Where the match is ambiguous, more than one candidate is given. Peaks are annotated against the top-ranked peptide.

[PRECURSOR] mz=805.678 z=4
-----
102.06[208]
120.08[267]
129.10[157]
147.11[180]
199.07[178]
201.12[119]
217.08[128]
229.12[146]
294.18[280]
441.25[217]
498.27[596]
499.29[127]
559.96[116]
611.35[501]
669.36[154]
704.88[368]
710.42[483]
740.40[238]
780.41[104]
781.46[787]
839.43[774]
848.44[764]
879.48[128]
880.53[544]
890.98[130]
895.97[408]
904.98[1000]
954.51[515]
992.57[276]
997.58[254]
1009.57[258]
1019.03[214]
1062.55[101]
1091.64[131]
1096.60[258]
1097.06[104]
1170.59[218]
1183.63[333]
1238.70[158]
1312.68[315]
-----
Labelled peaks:
147.11 → y1 +K
294.18 → y2 +F
441.25 → y3 +F
498.27 → y4 +G
710.42 → y6 +VI
781.46 → y7 +A
880.53 → y8 +V
1009.57 → y9 +E
1096.60 → y10 +S
1183.63 → y11 +S
1312.68 → y12 +E
997.58 → b10
669.36 → b14++
704.88 → b15++ +A
740.40 → b16++ +A
848.44 → b18++ +ES
904.98 → b19++ +L
954.51 → b20++ +V
1019.03 → b21++ +E
1062.55 → b22++ +S
1170.59 → b24++ +SE
129.10 → y1-H2O
839.43 → b18-H2O++
895.97 → b19-H2O++
1097.06 → b23-H2O++
199.07 → ES-H2O internal
201.12 → SL internal
217.08 → ES internal
229.12 → VE internal
102.06 → imm. E
120.08 → imm. F
Matches:
#1 KRTGPAATTLPDGAAAESLVESSEVAVIGFFK	secure
Mods: none | Theoretical neutral mass: 3218.6823 Da | Intensity explained: 86% | Bonds covered: 17 of 31 | Protein match: Protein disulfide-isomerase (P4HB, P07237) | Position in protein: 131-162 | Species: Homo sapiens | Order not fixed by the main ion series: K1-L10, P11-A14, E17-S18, V27-I28

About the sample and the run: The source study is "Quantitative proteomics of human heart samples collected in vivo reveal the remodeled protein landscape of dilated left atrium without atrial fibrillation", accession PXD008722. Biological source: Homo sapiens. Experimental condition: material: right atrium biopsy; clinical group: mitral valve regurgitation; fraction: 5. Protein cleavage by trypsin. Measured on Q Exactive (HCD).